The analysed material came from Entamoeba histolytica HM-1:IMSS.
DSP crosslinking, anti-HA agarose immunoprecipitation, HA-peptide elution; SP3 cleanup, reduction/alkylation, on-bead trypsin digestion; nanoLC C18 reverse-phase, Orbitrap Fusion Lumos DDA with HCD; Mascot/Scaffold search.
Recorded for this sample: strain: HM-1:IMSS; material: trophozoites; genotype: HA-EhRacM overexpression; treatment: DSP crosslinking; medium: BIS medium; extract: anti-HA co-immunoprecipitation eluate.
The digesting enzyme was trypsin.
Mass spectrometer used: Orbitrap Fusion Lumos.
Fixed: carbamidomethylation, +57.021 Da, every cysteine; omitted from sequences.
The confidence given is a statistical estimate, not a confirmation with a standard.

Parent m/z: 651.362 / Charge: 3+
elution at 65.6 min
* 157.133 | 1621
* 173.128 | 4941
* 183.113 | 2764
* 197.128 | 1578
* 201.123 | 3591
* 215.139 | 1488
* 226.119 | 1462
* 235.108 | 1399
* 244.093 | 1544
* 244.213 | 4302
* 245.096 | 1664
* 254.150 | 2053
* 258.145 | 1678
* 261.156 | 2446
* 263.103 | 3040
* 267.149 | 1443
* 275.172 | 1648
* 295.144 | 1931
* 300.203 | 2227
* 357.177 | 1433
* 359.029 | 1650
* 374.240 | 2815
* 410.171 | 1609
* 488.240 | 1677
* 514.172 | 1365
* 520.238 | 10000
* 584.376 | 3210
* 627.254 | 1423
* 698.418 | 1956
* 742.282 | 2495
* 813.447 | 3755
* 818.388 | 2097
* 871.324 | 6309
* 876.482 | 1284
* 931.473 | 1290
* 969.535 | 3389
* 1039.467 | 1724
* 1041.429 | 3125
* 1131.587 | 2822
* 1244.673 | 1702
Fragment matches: 173.128 (a2); 183.113 (b2-H2O); 201.123 (b2); 254.150 (b3-H2O); 258.145 (y2-NH3); 275.172 (y2); 374.240 (y3); 818.388 (y7); 876.482 (y16²⁺); 931.473 (y8); 1131.587 (y10); 1244.673 (y11)
Putative peptide: VTAVVTHLSLIDDDVVQK (probable, 90%)
Modifications: none
Chemical formula: C86H146N22O29
Calculated monoisotopic mass: 1951.0626 Da
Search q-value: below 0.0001
Protein: ribose-phosphate diphosphokinase (EHI_035650, C4LXZ5)
Position in protein: 264-281
Precursor neutral mass: 1951.064 Da
Residues whose order the peaks leave open: V1-T2, A3-H7, S9-L10, D12-V15, Q17-K18